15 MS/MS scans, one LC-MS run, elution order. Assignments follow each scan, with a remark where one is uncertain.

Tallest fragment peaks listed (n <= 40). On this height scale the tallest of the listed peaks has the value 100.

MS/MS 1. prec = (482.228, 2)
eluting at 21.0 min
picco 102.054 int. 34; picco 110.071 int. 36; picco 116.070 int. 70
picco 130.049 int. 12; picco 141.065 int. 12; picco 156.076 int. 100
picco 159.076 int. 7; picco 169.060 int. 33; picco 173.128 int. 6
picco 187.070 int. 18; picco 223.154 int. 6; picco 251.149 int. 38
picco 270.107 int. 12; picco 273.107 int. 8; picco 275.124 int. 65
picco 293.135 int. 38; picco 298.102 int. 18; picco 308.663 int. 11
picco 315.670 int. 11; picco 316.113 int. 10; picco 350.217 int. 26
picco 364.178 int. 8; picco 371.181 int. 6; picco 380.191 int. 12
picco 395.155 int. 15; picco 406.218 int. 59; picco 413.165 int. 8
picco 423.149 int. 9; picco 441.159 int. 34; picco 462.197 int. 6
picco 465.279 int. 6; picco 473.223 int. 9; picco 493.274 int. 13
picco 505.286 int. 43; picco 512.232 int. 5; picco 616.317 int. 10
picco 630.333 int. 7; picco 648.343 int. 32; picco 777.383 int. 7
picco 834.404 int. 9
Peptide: EGEE[Methyl]VLHH
Confidence: 0.90
Alternative assignments: -
PTMs: methylation on E4 | Theoretical neutral mass: 962.4458 Da | Protein match: Cytochrome-c oxidase (Fjoh_1641, A5FJE4) | Residues: 593-600 | Order not fixed by the main ion series: none
Ions assigned: a1 (102.054), immonium H (110.071), y1 (156.076), a2 (159.076), b2-H2O (169.060), b2 (187.070), int(LH-CO) (223.154), int(LH) (251.149), int(EE[Methyl]) (273.107), y2-H2O (275.124), y2 (293.135), b3-H2O (298.102), y5-H2O++ (315.670), b3 (316.113), int(VLH) (350.217), y6-H2O++ (380.191), y3 (406.218), b4-H2O (441.159), parent-H2O++ (473.223), int(E[Methyl]VLH) (493.274), y4 (505.286), y5-H2O (630.333), y5 (648.343), y6 (777.383), y7 (834.404)

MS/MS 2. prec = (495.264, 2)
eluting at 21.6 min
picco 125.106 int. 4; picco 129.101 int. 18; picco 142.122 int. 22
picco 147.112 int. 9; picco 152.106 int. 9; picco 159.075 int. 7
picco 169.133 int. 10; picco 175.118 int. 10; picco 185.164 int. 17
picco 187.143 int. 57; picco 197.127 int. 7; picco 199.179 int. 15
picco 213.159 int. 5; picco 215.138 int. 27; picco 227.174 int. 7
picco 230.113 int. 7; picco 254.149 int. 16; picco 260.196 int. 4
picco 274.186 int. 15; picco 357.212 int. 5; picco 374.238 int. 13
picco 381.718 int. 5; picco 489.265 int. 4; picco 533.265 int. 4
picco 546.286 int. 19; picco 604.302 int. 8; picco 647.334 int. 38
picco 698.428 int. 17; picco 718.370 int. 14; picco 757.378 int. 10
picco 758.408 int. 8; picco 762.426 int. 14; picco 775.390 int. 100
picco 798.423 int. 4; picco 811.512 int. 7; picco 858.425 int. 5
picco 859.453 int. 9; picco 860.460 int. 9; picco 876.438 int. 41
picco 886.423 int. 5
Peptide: LTGATGN[Deamidated]NLK
Confidence: 0.98
Alternative assignments: -
PTMs: deamidation on N7 | Theoretical neutral mass: 988.5189 Da | Protein match: UvrABC system protein A (Fjoh_4509, A5FBB4) | Residues: 618-627 | Order not fixed by the main ion series: none
Ions assigned: y1-H2O (129.101), y1 (147.112), int(TG) (159.075), a2 (187.143), b2-H2O (197.127), b2 (215.138), int(TGA) (230.113), b3-H2O (254.149), y2 (260.196), y3-NH3 (357.212), y3 (374.238), y4 (489.265), y5 (546.286), y6 (647.334), y7 (718.370), y8-H2O (757.378), y8 (775.390), y9-H2O (858.425), y9 (876.438)

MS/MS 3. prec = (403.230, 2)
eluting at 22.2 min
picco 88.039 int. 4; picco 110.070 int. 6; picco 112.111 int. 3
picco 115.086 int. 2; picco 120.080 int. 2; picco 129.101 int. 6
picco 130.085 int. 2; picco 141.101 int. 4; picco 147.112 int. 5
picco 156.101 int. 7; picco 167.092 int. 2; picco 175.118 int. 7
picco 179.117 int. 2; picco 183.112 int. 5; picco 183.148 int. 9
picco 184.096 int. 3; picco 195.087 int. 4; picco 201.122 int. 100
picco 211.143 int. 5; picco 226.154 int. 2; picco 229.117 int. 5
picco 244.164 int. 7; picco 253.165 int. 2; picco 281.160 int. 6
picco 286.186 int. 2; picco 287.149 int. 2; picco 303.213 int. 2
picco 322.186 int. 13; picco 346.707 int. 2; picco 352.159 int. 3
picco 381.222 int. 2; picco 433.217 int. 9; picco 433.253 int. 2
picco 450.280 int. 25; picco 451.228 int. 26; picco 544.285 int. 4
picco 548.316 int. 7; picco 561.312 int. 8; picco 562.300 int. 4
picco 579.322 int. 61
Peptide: [Delta:H(2)C(2)]-LAVDHPK
Confidence: 0.40
Alternative assignments: -
Ions assigned: immonium D (88.039), immonium H (110.070), a1 (112.111), y1-H2O (129.101), y1-NH3 (130.085), y1 (147.112), a2 (183.148), b2 (211.143), y2-H2O (226.154), y2 (244.164), y3 (381.222), b5-H2O (544.285), b5 (562.300)

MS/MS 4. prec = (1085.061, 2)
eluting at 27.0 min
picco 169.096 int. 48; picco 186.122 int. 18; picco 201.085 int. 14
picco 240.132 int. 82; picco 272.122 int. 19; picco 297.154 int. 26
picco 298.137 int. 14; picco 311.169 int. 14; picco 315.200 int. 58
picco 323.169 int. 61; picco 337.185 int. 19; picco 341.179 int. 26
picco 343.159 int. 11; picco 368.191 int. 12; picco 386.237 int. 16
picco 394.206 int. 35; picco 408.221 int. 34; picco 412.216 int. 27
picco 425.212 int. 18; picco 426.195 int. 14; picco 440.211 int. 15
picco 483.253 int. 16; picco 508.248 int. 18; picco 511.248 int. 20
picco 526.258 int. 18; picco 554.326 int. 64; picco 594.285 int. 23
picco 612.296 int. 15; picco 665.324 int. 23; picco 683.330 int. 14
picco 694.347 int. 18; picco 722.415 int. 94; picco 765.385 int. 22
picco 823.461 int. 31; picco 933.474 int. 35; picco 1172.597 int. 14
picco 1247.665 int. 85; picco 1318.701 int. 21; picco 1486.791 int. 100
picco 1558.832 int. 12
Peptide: GE[Methyl]APAATAPAAPAQQTPAPAAPAK
Confidence: 0.85
Alternative assignments: -
PTMs: methylation on E2 | Theoretical neutral mass: 2168.1226 Da | Protein match: Protein-export membrane protein SecG (Fjoh_1845, A5FIT7) | Residues: 89-112 | Order not fixed by the main ion series: G1-E2, P4-A5, P9-A10, P12-Q15, P17-A18, P19-A20, P22-K24
Ions assigned: int(AP) (169.096), b2 (201.085), int(APA) (240.132), b3 (272.122), int(PAQ) (297.154), int(APAA) (311.169), y3 (315.200), int(PAAP) (337.185), int(PAAT) (341.179), int(APAQ) (368.191), y4 (386.237), int(PAAPA) (408.221), a5 (412.216), int(PAQQ) (425.212), b5 (440.211), a6 (483.253), b6 (511.248), int(PAQQT) (526.258), y6 (554.326), b7-H2O (594.285), b7 (612.296), b8-H2O (665.324), b8 (683.330), y8 (722.415), y9 (823.461), y13 (1247.665), y14 (1318.701), y16 (1486.791)

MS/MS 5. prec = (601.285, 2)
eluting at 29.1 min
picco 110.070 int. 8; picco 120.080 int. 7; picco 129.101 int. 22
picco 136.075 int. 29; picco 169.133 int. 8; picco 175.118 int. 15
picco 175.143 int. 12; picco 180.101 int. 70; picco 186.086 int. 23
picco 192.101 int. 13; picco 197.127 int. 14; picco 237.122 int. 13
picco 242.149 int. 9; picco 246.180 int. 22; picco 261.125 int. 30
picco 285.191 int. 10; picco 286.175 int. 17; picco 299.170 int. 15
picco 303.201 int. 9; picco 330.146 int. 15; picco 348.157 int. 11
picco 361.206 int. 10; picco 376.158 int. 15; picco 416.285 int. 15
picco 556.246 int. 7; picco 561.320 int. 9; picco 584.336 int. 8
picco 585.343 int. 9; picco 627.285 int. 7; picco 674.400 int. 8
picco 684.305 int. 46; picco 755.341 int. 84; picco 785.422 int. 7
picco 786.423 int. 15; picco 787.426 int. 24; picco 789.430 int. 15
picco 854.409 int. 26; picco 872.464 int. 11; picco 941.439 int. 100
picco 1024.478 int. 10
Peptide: IM[Oxidation]SVAGAYW[Dioxidation]R
Confidence: 0.90
Alternative assignments: -
PTMs: oxidation on M2 and dioxidation on W9 | Theoretical neutral mass: 1200.5597 Da | Protein match: Threonine--tRNA ligase (thrS, A5FP01) | Residues: 195-204 | Order not fixed by the main ion series: I1-M2, Y8-W9
Ions assigned: immonium Y (136.075), y1 (175.118), b2-CH4SO (197.127), b2 (261.125), int(VAGA) (299.170), b3-H2O (330.146), b3 (348.157), y2-NH3 (376.158), y3 (556.246), y4 (627.285), y5 (684.305), y6 (755.341), y7 (854.409), y8 (941.439), y9-CH4SO (1024.478)

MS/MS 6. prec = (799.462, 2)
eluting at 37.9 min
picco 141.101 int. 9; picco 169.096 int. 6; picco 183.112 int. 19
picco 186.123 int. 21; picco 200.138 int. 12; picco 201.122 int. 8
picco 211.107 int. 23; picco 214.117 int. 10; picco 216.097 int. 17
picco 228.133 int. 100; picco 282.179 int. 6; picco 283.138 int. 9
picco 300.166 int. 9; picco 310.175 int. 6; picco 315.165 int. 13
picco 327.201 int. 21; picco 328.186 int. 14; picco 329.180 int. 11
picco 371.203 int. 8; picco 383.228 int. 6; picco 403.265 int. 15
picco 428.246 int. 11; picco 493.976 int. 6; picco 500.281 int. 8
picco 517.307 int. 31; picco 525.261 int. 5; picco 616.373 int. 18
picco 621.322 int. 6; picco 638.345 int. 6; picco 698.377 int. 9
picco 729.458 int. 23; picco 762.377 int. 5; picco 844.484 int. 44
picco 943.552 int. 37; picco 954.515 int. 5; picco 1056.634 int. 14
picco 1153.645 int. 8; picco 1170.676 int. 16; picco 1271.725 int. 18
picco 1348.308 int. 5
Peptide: LNVTNLVDLVNK[Carbamidomethyl]AK
Confidence: 0.70
Alternative assignments: -
Ions assigned: int(NV-CO) (186.123), a2 (200.138), y2-NH3 (201.122), b2-NH3 (211.107), int(NV) (214.117), int(TN) (216.097), b2 (228.133), int(NK[Carbamidomethyl]) (300.166), b3-NH3 (310.175), int(NVT) (315.165), b3 (327.201), int(LVD) (328.186), int(TNL) (329.180), int(NK[Carbamidomethyl]A) (371.203), y3 (403.265), b4 (428.246), y4-NH3 (500.281), y4 (517.307), b5-NH3 (525.261), y5 (616.373), b6-NH3 (638.345), y6 (729.458), y7 (844.484), y8 (943.552), y9 (1056.634), y10-NH3 (1153.645), y10 (1170.676), y11 (1271.725)

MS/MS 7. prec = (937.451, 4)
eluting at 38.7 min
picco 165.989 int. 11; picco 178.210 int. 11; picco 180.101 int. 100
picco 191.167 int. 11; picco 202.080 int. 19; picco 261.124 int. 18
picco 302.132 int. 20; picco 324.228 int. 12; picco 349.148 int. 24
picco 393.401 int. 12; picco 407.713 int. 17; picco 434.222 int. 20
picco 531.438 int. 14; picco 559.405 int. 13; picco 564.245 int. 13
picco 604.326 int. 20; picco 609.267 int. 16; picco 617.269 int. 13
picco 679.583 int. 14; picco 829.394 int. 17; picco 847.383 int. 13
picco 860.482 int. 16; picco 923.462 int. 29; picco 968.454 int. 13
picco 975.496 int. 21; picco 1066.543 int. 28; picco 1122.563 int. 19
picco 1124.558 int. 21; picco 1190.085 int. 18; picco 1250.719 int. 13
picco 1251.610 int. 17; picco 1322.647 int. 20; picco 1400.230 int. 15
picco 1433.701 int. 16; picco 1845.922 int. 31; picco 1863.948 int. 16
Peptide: LM[Oxidation]SNFFAQTEALMN[Deamidated]GKTPAQVQAEFDKQGLSAEK
Confidence: 0.85
Alternative assignments: -
PTMs: oxidation on M2 and deamidation on N14 | Theoretical neutral mass: 3745.7968 Da | Protein match: Glucose-6-phosphate isomerase (pgi, A5FLZ7) | Residues: 420-453 | Order not fixed by the main ion series: L1-M2, S3-F5, F6-N14, G15-T17, P18-Q22, K27-Q28, G29-L30, S31-K34
Ions assigned: b2 (261.124), int(TEA) (302.132), int(SNF) (349.148), y4 (434.222), y6 (604.326), b5 (609.267), y8 (860.482), y17++ (923.462), y9 (975.496), y20++ (1066.543), y10 (1122.563), y11 (1251.610), y12 (1322.647), y13-NH3 (1433.701), y17 (1845.922)

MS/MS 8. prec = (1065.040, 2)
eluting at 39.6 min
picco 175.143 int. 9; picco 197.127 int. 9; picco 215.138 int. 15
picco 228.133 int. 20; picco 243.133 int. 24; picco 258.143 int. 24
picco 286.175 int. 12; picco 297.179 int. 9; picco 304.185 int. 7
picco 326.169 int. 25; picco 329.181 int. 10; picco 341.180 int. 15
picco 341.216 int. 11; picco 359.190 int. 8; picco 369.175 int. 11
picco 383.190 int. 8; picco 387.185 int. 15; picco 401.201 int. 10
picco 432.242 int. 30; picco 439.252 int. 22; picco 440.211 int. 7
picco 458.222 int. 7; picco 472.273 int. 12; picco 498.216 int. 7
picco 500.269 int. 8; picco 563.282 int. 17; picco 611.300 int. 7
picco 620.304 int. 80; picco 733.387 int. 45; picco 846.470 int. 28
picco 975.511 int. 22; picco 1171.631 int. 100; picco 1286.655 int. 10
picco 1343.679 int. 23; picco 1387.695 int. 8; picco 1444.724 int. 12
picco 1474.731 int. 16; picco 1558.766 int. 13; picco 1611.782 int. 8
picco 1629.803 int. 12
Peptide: none found

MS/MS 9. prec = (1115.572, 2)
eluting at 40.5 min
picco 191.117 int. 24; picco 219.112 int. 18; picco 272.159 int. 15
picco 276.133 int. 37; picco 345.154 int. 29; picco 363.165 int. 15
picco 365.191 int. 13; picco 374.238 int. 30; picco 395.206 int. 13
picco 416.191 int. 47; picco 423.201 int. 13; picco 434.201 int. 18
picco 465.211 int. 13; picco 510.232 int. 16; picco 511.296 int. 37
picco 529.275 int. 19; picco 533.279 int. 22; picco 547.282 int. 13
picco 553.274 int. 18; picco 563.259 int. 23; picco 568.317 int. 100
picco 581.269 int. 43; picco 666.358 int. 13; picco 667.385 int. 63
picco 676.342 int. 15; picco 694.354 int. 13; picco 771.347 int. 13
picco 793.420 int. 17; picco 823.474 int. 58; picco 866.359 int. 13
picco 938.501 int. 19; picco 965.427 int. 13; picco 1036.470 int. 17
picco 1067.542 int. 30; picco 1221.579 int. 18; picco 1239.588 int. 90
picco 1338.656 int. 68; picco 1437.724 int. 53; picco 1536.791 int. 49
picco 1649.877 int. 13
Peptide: AFGFSAIVVVGDEN[Deamidated]GVVGHGLGK
Confidence: 0.99
Alternative assignments: -
PTMs: deamidation on N14 | Theoretical neutral mass: 2229.1430 Da | Protein match: Small ribosomal subunit protein uS5 (rpsE, A5FN04) | Residues: 36-58 | Order not fixed by the main ion series: A1-F2, G11-D12, G15-V16, G20-K23
Ions assigned: a2 (191.117), b2 (219.112), int(SAI) (272.159), b3 (276.133), int(GFSA) (363.165), int(GHGL) (365.191), y4 (374.238), a4 (395.206), b4 (423.201), b5 (510.232), y5 (511.296), a6 (553.274), b6-H2O (563.259), y6 (568.317), b6 (581.269), a7 (666.358), y7 (667.385), b7-H2O (676.342), b7 (694.354), b8 (793.420), y9 (823.474), y10 (938.501), y11 (1067.542), y13-H2O (1221.579), y13 (1239.588), y14 (1338.656), y15 (1437.724), y16 (1536.791), y17 (1649.877)

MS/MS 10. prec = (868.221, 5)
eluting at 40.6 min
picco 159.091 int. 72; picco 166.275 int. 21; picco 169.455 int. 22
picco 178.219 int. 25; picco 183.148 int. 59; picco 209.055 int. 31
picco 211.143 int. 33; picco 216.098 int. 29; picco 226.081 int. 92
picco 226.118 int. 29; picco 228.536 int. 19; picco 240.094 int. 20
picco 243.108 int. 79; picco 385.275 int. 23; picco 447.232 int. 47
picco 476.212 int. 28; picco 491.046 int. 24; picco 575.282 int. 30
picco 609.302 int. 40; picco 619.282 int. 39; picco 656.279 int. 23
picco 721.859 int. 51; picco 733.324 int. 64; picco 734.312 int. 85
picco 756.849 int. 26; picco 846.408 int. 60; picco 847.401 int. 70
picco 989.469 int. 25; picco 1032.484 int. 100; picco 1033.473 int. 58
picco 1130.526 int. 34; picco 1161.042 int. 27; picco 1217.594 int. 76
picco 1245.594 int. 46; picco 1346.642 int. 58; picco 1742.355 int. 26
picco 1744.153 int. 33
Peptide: NQPIIDYHNHLN[Deamidated]PQFIAEDKIFDNITNVWINGDHYK
Confidence: 0.35
Alternative assignments: NQPIIDYHN[Deamidated]HLNPQFIAEDKIFDNITNVWINGDHYK (0.30); NQPIIDYHNHLNPQFIAEDKIFDN[Deamidated]ITNVWINGDHYK (0.10); NQPIIDYHNHLNPQ[Deamidated]FIAEDKIFDNITNVWINGDHYK (0.10)
Protein match: Uronate isomerase (uxaC, A5FC03) | Residues: 28-63
Ions assigned for the first candidate: immonium W (159.091), int(PI-CO) (183.148), int(PI) (211.143), int(TN) (216.098), b2-NH3 (226.081), int(QP) (226.118), b2 (243.108), y3 (447.232), y5 (619.282), y12-NH3++ (721.859), y6 (733.324), y7 (846.408), y8 (1032.484), y10 (1245.594), y11 (1346.642)

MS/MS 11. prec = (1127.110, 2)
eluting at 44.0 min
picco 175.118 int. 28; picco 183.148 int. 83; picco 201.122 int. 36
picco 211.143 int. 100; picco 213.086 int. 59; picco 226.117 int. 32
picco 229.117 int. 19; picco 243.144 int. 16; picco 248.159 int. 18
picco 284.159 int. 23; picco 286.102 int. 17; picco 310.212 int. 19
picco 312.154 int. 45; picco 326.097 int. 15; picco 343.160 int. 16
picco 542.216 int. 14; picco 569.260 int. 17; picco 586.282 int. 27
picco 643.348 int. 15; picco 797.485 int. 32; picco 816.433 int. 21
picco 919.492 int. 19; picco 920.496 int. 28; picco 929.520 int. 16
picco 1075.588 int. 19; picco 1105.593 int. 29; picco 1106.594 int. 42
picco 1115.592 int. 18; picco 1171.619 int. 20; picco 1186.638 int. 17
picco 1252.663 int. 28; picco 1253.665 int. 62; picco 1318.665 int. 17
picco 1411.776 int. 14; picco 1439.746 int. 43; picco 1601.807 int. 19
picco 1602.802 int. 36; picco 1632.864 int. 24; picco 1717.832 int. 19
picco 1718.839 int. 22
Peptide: no peptide assigned

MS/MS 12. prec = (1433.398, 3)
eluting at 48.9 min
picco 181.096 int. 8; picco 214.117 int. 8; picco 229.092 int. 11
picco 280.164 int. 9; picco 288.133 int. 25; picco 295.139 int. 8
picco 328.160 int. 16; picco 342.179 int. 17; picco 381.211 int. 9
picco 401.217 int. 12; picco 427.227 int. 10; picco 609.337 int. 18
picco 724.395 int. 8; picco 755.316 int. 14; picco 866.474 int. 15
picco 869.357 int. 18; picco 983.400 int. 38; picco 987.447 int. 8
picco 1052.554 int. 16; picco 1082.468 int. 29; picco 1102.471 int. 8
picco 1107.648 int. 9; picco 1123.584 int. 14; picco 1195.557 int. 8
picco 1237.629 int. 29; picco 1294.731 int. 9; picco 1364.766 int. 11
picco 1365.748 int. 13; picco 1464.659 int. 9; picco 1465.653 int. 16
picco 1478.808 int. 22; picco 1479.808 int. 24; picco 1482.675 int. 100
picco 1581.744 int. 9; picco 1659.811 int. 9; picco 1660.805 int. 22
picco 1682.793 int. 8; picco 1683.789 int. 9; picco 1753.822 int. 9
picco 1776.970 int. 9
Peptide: IKPPFPAVSGLWANPTVVNNVETIATVPW[Trp->Kynurenin]IVNNSGDDYAK
Confidence: 0.40
Alternative assignments: -
Ions assigned: int(VN) (214.117), int(NN) (229.092), int(PW[Trp->Kynurenin]) (288.133), int(VNN) (328.160), int(PPF) (342.179), y3 (381.211), int(PW[Trp->Kynurenin]I) (401.217), int(VVNN) (427.227), int(PPFPAV) (609.337), y7 (755.316), y8 (869.357), y9 (983.400), y10 (1082.468), b11 (1107.648), y11 (1195.557), b13 (1364.766), y13-H2O (1464.659), y13-NH3 (1465.653), b14 (1478.808), b14 iso1 (1479.808), y13 (1482.675), y14 (1581.744), y15 (1682.793), y15 iso1 (1683.789), y16 (1753.822)

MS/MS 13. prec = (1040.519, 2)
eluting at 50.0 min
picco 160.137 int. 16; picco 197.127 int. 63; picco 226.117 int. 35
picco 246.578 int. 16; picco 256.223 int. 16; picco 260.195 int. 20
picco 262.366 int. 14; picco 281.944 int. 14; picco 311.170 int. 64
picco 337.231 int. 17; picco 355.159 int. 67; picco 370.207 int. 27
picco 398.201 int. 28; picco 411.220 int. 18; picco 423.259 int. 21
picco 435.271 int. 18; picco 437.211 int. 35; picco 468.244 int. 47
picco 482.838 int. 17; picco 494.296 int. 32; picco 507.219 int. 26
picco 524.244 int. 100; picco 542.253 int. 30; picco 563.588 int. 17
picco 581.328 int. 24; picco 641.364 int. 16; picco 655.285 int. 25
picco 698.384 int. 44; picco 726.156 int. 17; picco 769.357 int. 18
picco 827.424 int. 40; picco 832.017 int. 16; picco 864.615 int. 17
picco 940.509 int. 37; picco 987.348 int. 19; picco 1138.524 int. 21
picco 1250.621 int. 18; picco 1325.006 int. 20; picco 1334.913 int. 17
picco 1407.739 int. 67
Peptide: [Delta:H(2)C(2)]-IGNSGSMPQEIIEGFAYLK
Confidence: 0.90
Alternative assignments: -
PTMs: an acetaldehyde adduct on the N-terminus | Theoretical neutral mass: 2079.0347 Da | Protein match: Fumarate hydratase class II (fumC, A5FAJ1) | Residues: 34-52 | Order not fixed by the main ion series: I1-G2, G5-S6, P8-I11, L18-K19
Ions assigned: b2 (197.127), int(PQ) (226.117), y2 (260.195), b3 (311.170), int(PQE) (355.159), a4 (370.207), b4 (398.201), y3 (423.259), b5-H2O (437.211), int(PQEI) (468.244), y4 (494.296), b6-H2O (524.244), b6 (542.253), int(PQEII) (581.328), y5 (641.364), b7-H2O (655.285), y6 (698.384), y7 (827.424), y8 (940.509), y12 (1407.739)

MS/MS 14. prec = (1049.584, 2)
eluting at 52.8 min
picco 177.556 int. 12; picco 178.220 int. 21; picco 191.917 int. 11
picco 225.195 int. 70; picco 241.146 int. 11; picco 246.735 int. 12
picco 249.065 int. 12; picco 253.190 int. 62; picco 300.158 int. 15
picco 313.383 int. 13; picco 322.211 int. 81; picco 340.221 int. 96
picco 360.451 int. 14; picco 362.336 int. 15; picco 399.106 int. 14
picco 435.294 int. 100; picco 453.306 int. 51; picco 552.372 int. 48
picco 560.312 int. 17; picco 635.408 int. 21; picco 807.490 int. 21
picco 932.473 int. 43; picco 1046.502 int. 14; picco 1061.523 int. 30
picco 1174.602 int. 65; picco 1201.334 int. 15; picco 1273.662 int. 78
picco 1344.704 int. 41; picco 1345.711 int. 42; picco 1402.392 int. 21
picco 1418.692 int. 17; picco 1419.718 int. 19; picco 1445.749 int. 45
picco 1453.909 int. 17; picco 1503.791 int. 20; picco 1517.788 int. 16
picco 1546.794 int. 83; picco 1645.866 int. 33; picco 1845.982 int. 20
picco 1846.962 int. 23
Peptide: [Delta:H(2)C(2)]-ILSLVTTAVIEGLSDRGAEK
Confidence: 0.90
Alternative assignments: -
PTMs: an acetaldehyde adduct on the N-terminus | Theoretical neutral mass: 2097.1681 Da | Protein match: Small ribosomal subunit protein uS2 (rpsB, A5FJG9) | Residues: 214-233 | Order not fixed by the main ion series: I1-L2, G12-D15, R16-K20
Ions assigned: a2 (225.195), b2 (253.190), b3-H2O (322.211), b3 (340.221), b4-H2O (435.294), b4 (453.306), b5 (552.372), y5 (560.312), b6-H2O (635.408), b8-H2O (807.490), y9 (932.473), y10 (1061.523), y11 (1174.602), y12 (1273.662), y13 (1344.704), y13 iso1 (1345.711), y14 (1445.749), y15 (1546.794), y16 (1645.866), y18 (1845.982)

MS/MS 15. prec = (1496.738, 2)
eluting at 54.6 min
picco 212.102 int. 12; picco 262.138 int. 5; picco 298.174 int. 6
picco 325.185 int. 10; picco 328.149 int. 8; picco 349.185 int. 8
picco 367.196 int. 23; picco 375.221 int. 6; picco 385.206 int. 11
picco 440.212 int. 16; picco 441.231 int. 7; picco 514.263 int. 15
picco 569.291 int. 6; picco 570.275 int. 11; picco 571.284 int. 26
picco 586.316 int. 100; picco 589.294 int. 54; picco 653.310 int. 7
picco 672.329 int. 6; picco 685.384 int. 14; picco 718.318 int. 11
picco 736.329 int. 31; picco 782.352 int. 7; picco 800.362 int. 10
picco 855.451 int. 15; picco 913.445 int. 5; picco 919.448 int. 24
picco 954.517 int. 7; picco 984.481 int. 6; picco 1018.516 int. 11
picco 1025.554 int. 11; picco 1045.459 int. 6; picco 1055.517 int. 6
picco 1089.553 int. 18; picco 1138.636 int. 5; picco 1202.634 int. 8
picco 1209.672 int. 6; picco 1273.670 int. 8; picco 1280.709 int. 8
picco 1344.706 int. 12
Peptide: [Acetyl]-LGTSFGMPTELETEIAALAVSM[Oxidation]VPNIDK
Confidence: 0.25
Alternative assignments: -
Ions assigned: int(PN) (212.102), y2 (262.138), int(PNI) (325.185), int(PTE) (328.149), y3 (375.221), int(EIAA) (385.206), int(PNID) (440.212), int(PTEL) (441.231), y5-NH3 (569.291), int(PTELE) (570.275), y5 (586.316), y6 (685.384), b7-H2O (718.318), b7 (736.329), y8-CH4SO (855.451), y8 (919.448), y9-CH4SO (954.517), y9 (1018.516), y10-CH4SO (1025.554), b10-H2O (1045.459), y10 (1089.553), y11-CH4SO (1138.636), y11 (1202.634), y12-CH4SO (1209.672), y12 (1273.670), y13-CH4SO (1280.709), y13 (1344.706)

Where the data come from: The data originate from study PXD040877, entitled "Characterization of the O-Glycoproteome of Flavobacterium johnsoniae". Source organism: Flavobacterium johnsoniae UW101. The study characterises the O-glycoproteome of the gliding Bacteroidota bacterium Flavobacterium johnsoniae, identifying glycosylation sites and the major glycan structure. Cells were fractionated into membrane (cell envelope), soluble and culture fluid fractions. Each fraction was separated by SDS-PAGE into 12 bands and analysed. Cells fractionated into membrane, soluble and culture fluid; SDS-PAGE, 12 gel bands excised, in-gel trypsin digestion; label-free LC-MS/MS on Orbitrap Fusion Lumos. Conditions of this sample: strain: UW101; material: soluble fraction; extract: SDS-PAGE gel bands, trypsin digest. Proteins were digested with trypsin. The instrument was Orbitrap Fusion Lumos.